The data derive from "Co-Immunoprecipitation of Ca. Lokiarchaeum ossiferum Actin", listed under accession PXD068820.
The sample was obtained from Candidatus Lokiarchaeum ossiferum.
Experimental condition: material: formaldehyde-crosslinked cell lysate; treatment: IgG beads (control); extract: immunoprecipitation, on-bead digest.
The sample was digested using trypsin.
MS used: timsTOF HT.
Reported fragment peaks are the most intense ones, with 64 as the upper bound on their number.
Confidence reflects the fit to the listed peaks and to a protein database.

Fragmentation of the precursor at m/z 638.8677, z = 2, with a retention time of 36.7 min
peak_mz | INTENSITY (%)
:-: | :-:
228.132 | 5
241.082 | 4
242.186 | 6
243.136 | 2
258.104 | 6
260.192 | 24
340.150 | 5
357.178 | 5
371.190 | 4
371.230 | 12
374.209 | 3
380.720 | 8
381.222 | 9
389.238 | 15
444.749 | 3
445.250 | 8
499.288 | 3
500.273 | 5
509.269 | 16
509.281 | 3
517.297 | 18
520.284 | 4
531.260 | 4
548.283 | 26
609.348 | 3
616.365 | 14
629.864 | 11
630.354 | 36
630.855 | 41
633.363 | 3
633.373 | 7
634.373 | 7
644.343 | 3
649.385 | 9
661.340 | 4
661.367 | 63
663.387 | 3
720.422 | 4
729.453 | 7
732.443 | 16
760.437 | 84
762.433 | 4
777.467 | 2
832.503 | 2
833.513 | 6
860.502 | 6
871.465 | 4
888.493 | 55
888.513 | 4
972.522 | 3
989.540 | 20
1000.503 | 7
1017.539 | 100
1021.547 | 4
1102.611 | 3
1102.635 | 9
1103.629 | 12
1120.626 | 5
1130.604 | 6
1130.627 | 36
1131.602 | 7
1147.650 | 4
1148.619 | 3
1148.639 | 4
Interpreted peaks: 260.192 y(2)+ | 389.238 y(3)+ | 517.297 y(4)+ | 616.365 y(5)+ | 729.453 y(6)+ | 1021.547 y(8)+ | 1120.626 y(9)+ | 548.283 b(4)+ | 661.367 b(5)+ | 760.437 b(6)+ | 380.720 b(6)++ | 888.493 b(7)+ | 444.749 b(7)++ | 1017.539 b(8)+ | 509.269 b(8)++ | 1130.627 b(9)+ | 242.186 y(2)-H2O+ | 371.230 y(3)-H2O+ | 499.288 y(4)-H2O+ | 500.273 y(4)-NH3+ | 1102.611 y(9)-H2O+ | 531.260 b(4)-NH3+ | 644.343 b(5)-NH3+ | 871.465 b(7)-NH3+ | 1000.503 b(8)-NH3+ | 520.284 a(4)+ | 633.373 a(5)+ | 732.443 a(6)+ | 860.502 a(7)+ | 989.540 a(8)+ | 629.864 precursor-H2O++ | 630.354 precursor-NH3++ | 228.132 int. VQ | 243.136 int. EI | 357.178 int. VQE | 371.190 int. QEL | 630.855 precursor-NH3++ M+1
Peptide call: RVYEIVQELK (0.99)
Theoretical neutral mass: 1275.7187 Da; Intensity explained: 83%; Protein: Uncharacterized protein (NEF87_000420, A0ABY6HL61); Organism: Candidatus Lokiarchaeum; Order taken from the database: Y3-E4